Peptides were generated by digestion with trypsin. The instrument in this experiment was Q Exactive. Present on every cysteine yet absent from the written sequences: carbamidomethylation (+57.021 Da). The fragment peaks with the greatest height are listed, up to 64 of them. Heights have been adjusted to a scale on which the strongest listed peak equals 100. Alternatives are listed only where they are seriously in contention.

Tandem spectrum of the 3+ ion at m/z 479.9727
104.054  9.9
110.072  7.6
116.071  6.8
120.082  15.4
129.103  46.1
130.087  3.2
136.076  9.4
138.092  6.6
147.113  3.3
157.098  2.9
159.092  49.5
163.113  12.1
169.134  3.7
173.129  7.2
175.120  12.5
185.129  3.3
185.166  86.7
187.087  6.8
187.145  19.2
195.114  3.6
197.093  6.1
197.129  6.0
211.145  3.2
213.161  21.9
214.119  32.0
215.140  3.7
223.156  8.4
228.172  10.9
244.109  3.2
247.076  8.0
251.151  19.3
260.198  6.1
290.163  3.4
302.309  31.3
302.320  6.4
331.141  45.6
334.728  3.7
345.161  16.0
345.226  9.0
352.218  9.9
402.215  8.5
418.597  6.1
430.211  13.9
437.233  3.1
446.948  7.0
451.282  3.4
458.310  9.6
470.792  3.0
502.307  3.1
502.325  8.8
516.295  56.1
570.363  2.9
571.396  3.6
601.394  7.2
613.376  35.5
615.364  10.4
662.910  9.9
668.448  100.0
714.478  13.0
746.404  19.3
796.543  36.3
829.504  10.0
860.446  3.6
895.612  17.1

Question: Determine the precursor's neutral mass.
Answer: It is 1436.896 Da, since (m/z − 1.00728) × 3 gives that value.

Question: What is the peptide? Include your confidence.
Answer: LVSGWVKPIIIGR - 99%

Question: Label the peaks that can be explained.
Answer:
* 668.448 = y6
* 185.166 = a2
* 159.092 = immonium W
* 331.141 = internal SGW
* 796.543 = y7
* 613.376 = y11^2
* 213.161 = b2
* 895.612 = y8
* 430.211 = internal VSGW
* 175.120 = y1
* 228.172 = internal VK
* 662.910 = y12^2
* 458.310 = y4
* 345.226 = y3
* 334.728 = y6^2
* 571.396 = y5
* 211.145 = internal PI
* 244.109 = internal GW

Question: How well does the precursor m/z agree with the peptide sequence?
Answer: The m/z should be 479.9695 in theory, so the error is +6.6 ppm.